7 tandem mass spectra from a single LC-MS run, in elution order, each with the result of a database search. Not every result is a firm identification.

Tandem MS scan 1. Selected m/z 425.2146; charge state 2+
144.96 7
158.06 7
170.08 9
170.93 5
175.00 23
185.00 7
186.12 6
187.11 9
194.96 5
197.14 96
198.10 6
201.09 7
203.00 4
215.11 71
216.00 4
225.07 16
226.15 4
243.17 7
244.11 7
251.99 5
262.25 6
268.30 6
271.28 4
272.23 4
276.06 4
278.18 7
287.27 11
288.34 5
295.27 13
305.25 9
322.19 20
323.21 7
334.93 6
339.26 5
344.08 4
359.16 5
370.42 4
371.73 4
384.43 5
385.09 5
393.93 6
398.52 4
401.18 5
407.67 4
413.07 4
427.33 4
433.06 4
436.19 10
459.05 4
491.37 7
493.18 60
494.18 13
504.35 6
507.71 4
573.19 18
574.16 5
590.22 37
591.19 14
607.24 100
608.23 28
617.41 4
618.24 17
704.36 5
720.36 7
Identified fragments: 175.00 y_1, 322.19 y_2, 436.19 y_3, 493.18 y_4, 607.24 y_5, 720.36 y_6, 243.17 b_2, 158.06 y_1-NH3, 590.22 y_5-NH3, 225.07 b_2-H2O, 215.11 a_2, 494.18 y_4 iso1, 591.19 y_5-NH3 iso1, 608.23 y_5 iso1
Top hit: EINGNFR, confident, 98%
Precursor error: +0.7 ppm
Intensity explained: 51%
Measured neutral mass: 848.415 Da

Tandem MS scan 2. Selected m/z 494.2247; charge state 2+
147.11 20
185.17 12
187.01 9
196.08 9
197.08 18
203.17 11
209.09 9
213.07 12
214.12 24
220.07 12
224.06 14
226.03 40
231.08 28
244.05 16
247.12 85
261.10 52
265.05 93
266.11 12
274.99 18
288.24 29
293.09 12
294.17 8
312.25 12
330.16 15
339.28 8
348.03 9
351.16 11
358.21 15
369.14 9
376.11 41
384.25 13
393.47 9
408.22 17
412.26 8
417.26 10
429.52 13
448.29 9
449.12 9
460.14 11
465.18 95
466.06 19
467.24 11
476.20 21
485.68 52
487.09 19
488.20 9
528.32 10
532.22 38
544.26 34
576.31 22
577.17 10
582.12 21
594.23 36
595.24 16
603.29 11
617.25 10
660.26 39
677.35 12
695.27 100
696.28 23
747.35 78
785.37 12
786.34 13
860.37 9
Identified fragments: 147.11 y_1, 261.10 y_2, 408.22 y_3, 465.18 y_4, 594.23 y_5, 695.27 y_6, 293.09 b_2, 244.05 y_2-NH3, 274.99 b_2-H2O, 376.11 b_3-H2O, 265.05 a_2, 466.06 y_4 iso1, 595.24 y_5 iso1, 696.28 y_6 iso1
Top hit: EYTEGFNK, confident, 99%
Precursor error: +0.3 ppm
Intensity explained: 38%
Measured neutral mass: 986.435 Da

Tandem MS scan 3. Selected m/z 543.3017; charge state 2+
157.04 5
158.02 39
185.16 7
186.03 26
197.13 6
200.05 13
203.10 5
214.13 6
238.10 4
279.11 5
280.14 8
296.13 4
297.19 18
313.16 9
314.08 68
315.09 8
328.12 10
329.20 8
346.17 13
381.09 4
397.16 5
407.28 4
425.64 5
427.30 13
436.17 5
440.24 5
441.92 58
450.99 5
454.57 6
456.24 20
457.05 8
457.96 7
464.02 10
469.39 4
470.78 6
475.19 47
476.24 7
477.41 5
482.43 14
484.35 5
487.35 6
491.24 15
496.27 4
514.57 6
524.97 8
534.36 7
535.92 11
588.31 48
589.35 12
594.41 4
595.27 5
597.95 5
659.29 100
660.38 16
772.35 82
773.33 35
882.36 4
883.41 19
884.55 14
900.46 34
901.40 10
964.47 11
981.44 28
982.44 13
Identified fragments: 346.17 y_3, 475.19 y_4, 588.31 y_5, 659.29 y_6, 772.35 y_7, 900.46 y_8, 186.03 b_2, 314.08 b_3, 427.30 b_4, 200.05 y_2-H2O, 328.12 y_3-H2O, 882.36 y_8-H2O, 883.41 y_8-NH3, 296.13 b_3-H2O, 297.19 b_3-NH3, 594.41 b_6-NH3, 158.02 a_2, 534.36 prec-H2O(2+), 476.24 y_4 iso1, 589.35 y_5 iso1, 660.38 y_6 iso1, 773.33 y_7 iso1, 901.40 y_8 iso1
Top hit: NAQLAIEQAK, confident, 98%
Precursor error: +1.1 ppm
Intensity explained: 63%
Measured neutral mass: 1084.589 Da

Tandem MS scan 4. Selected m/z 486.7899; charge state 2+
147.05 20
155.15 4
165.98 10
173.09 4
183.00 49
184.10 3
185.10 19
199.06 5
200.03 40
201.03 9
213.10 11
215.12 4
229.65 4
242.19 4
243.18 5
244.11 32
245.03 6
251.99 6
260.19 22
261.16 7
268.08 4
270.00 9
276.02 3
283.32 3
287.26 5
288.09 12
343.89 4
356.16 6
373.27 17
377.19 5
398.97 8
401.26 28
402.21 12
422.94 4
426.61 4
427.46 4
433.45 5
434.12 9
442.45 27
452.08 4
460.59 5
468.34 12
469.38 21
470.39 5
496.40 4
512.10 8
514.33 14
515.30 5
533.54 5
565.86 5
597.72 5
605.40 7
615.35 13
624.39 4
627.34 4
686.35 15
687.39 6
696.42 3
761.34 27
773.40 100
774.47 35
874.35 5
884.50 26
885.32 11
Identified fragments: 147.05 y_1, 260.19 y_2, 373.27 y_3, 244.11 y_4(2+), 615.35 y_5, 686.35 y_6, 773.40 y_7, 200.03 b_2, 242.19 y_2-H2O, 243.18 y_2-NH3, 356.16 y_3-NH3, 468.34 y_4-H2O, 884.50 y_8-NH3, 183.00 b_2-NH3, 270.00 b_3-NH3, 687.39 y_6 iso1, 774.47 y_7 iso1, 885.32 y_8-NH3 iso1
Top hit: AQSAELILK, confident, 98%
Precursor error: +0.1 ppm
Intensity explained: 54%
Measured neutral mass: 971.565 Da

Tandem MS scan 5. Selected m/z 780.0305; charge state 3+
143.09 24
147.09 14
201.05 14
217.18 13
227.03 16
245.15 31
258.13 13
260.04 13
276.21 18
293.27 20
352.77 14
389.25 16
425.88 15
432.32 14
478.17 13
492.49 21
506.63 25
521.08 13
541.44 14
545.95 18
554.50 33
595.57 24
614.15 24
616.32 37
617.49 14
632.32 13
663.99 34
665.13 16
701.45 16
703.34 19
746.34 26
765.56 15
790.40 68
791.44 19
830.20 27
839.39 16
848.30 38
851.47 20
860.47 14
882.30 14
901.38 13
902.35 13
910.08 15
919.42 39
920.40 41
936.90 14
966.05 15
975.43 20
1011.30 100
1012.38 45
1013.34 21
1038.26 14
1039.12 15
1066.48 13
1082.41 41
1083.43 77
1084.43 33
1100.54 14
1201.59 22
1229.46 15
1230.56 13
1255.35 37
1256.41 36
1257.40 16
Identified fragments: nothing assigned
Top hit: unknown
Measured neutral mass: 2337.070 Da

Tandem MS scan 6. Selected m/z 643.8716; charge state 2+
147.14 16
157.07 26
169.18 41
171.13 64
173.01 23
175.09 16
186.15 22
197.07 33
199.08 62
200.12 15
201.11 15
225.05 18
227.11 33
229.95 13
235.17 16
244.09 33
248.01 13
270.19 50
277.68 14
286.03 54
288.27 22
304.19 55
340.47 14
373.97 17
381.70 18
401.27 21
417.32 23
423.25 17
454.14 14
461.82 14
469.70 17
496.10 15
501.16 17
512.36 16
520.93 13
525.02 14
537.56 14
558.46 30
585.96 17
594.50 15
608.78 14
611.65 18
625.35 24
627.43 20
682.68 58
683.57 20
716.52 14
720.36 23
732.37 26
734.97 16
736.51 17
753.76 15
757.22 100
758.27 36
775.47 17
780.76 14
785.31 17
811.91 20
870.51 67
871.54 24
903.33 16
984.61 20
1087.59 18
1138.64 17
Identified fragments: 288.27 y_2, 401.27 y_3, 757.22 y_6, 870.51 y_7, 304.19 b_3, 417.32 b_4, 270.19 y_2-H2O, 286.03 b_3-H2O, 512.36 b_5-H2O, 147.14 a_2, 157.07 b_2-H2O or y_1-H2O, 175.09 y_1 or b_2, 758.27 y_6 iso1, 871.54 y_7 iso1
Top hit: SSELLNEILLR, likely, 75%
Measured neutral mass: 1285.729 Da

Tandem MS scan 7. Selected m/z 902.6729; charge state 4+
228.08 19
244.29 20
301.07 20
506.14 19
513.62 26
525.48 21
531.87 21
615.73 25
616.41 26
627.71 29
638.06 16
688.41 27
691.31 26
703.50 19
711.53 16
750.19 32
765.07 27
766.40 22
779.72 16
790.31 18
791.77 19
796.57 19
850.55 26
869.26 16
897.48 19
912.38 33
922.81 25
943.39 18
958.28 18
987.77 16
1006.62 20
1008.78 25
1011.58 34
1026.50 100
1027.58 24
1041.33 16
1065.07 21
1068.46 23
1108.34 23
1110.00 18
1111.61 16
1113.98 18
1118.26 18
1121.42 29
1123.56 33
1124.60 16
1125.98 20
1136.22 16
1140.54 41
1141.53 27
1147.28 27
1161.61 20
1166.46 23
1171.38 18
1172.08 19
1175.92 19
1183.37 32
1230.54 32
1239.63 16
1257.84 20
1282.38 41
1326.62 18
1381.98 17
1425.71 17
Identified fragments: nothing assigned
Top hit: unidentified
Measured neutral mass: 3606.662 Da

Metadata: Organism: Filifactor alocis. Conditions of this sample: material: cells; medium: fastidious anaerobe agar; time: 3 days; extract: tryptic digest (PreOmics iST). The digest was prepared with trypsin. Data were collected with HCD fragmentation on Orbitrap Fusion. The fragment scans are low resolution (about ±0.5 m/z).